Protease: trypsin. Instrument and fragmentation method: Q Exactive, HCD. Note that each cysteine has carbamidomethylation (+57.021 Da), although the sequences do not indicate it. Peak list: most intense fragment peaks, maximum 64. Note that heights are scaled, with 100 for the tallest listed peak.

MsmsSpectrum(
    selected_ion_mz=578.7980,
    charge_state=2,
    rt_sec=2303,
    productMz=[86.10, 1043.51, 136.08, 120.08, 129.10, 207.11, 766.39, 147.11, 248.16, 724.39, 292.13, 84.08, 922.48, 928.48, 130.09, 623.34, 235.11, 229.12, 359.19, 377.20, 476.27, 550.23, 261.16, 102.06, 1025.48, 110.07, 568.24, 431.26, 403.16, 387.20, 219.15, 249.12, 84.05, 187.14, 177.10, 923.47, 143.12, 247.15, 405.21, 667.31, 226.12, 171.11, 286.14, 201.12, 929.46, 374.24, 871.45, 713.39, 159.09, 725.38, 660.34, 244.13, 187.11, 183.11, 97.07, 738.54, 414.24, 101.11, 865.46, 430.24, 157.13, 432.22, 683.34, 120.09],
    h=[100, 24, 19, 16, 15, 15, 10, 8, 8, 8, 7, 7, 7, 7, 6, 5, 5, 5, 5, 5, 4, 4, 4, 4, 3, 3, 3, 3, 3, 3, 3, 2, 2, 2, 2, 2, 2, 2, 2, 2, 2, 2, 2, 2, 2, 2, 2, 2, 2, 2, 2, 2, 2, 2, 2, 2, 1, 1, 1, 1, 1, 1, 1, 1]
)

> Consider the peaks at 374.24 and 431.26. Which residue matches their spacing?
The spacing of 57.02 matches glycine (G), whose residue mass is 57.02.

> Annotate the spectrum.
y1 +K 147.11 | y2 +N 261.16 | y3 +L 374.24 | y4 +G 431.26 | y7 +GMF 766.39 | y8 +V 865.46 | y9 +G 922.48 | b2 +AY 235.11 | b3 +G 292.13 | y1-H2O 129.10 | y1-NH3 130.09 | y2-NH3 244.13 | a2 207.11 | int. GL-CO 143.12 | int. GL 171.11 | int. FGLN 432.22 | imm. K-NH3 84.08 | imm. L/I 86.10 | imm. K 101.11 | imm. F 120.08 | imm. Y 136.08

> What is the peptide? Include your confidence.
1. AYGVGMFGLNK, probability 99%